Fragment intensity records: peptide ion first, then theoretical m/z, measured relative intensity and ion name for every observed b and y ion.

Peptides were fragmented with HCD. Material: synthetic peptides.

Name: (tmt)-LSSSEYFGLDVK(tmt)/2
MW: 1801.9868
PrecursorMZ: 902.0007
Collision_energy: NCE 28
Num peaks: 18
343.25 25 b1
376.28 39 y1
430.29 14 b2
475.34 100 y2
517.32 12 b3
590.37 11 y3
604.35 6 b4
733.39 24 b5
760.48 23 y5
896.46 22 b6
907.55 19 y6
1043.52 16 b7
1070.61 14 y7
1100.55 7 b8
1199.65 8 y8
1213.63 11 b9
1328.66 44 b10
1460.75 11 y11

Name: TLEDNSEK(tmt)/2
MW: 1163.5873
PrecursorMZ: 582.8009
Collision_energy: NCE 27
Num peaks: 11
215.14 97 b2
344.18 27 b3
376.28 89 y1
459.21 13 b4
475.74 34 y6++
505.32 83 y2
573.25 20 b5
592.35 72 y3
706.39 44 y4
821.42 100 y5
950.46 75 y6

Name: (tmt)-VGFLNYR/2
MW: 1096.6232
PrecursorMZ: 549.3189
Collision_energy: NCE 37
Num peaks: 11
175.12 71 y1
329.24 29 b1
338.18 16 y2
386.26 25 b2
452.23 8 y3
533.33 100 b3
565.31 8 y4
646.41 52 b4
712.38 7 y5
760.46 76 b5
769.40 70 y6

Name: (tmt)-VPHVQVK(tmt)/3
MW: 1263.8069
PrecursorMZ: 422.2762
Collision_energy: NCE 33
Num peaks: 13
282.18 100 b3++
329.24 60 b1
331.71 20 b4++
351.74 2 y4++
376.28 74 y1
395.74 20 b5++
426.29 31 b2
468.80 6 y6++
475.34 70 y2
563.35 69 b3
603.40 63 y3
662.42 8 b4
702.47 15 y4

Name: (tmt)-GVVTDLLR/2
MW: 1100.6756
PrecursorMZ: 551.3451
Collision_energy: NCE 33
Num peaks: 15
175.12 100 y1
287.19 13 b1
288.20 7 y2
386.26 22 b2
401.29 97 y3
408.25 3 y7++
485.33 15 b3
516.31 2 y4
586.38 4 b4
617.36 2 y5
701.40 85 b5
716.43 5 y6
814.49 20 b6
815.50 55 y7
927.57 6 b7

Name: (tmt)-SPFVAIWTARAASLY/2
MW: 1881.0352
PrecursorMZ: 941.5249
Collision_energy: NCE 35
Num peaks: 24
182.08 2 y1
295.17 3 y2
317.20 100 b1
561.32 26 b3
660.39 31 b4
679.89 15 b10++
680.37 9 y6
715.41 4 b11++
731.43 36 b5
750.93 5 b12++
751.41 10 y7
794.45 15 b13++
844.51 32 b6
850.99 9 b14++
852.46 10 y8
1030.59 8 b7
1038.54 25 y9
1131.64 3 b8
1151.62 15 y10
1202.68 2 b9
1222.66 27 y11
1321.73 6 y12
1468.79 3 y13
1565.85 30 y14

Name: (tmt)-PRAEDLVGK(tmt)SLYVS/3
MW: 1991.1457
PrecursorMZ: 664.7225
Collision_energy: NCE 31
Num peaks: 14
205.12 23 y2
399.72 100 b5++
456.26 46 b6++
491.79 8 y7++
505.80 38 b7++
655.38 15 y10++
712.93 23 b9++
756.45 23 b10++
812.99 62 b11++
894.52 69 b12++
911.51 8 b6
944.06 8 b13++
982.58 15 y7
1194.73 15 y9

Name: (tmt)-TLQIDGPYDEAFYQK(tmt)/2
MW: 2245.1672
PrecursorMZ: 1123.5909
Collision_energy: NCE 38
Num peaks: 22
331.22 70 b1
376.28 53 y1
444.30 59 b2
504.33 41 y2
572.36 100 b3
667.40 36 y3
685.44 23 b4
800.47 80 b5
814.47 21 y4
857.49 14 b6
885.50 14 y5
1014.55 15 y6
1117.61 3 b8
1129.57 6 y7
1232.64 11 b9
1361.68 7 b10
1389.69 5 y9
1432.72 5 b11
1446.71 19 y10
1561.74 5 y11
1579.78 2 b12
1674.82 1 y12

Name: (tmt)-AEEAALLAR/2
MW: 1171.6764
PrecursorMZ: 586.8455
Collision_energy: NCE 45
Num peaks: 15
175.12 100 y1
246.16 15 y2
301.21 21 b1
359.24 8 y3
430.25 23 b2
472.32 5 y4
543.36 5 y5
559.29 42 b3
614.40 17 y6
630.33 71 b4
701.37 90 b5
743.44 9 y7
814.45 23 b6
872.48 4 y8
927.53 2 b7

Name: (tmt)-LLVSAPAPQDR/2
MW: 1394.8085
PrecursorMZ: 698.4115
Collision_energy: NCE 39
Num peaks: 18
175.12 98 y1
290.15 6 y2
343.25 100 b1
418.20 1 y3
456.34 63 b2
515.26 14 y4
555.41 28 b3
586.29 2 y5
642.44 24 b4
683.35 21 y6
713.48 24 b5
754.38 8 y7
810.53 3 b6
841.42 22 y8
881.57 11 b7
940.48 17 y9
1053.57 19 y10
1221.70 3 b10

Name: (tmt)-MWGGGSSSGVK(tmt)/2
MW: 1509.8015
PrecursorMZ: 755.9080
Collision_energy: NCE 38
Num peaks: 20
361.21 59 b1
376.28 100 y1
475.34 5 y2
532.37 16 y3
547.29 21 b2
604.31 12 b3
619.40 12 y4
661.33 4 b4
706.43 9 y5
718.35 9 b5
793.46 7 y6
805.39 7 b6
850.48 8 y7
892.42 5 b7
907.50 9 y8
964.53 33 y9
979.45 8 b8
1036.47 12 b9
1135.54 9 b10
1150.61 23 y10

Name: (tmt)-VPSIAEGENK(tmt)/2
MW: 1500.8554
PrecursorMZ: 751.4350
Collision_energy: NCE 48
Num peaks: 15
329.24 100 b1
376.28 30 y1
426.29 7 b2
490.32 31 y2
513.32 17 b3
619.36 7 y3
626.41 5 b4
676.38 29 y4
697.44 3 b5
805.43 11 y5
826.49 2 b6
876.46 14 y6
989.55 2 y7
1076.58 4 y8
1173.63 7 y9

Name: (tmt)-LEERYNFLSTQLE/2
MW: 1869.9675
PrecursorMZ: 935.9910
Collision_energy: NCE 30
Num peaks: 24
148.06 6 y1
261.14 9 y2
343.25 8 b1
389.20 3 y3
472.30 8 b2
490.25 2 y4
517.78 3 b6++
591.31 6 b7++
601.34 5 b3
647.85 16 b8++
691.37 11 b9++
741.89 14 b10++
757.44 3 b4
805.92 100 b11++
862.46 58 b12++
920.50 2 b5
1034.55 1 b6
1181.62 3 b7
1270.64 2 y10
1294.70 6 b8
1381.73 2 b9
1399.69 3 y11
1482.78 3 b10
1528.73 2 y12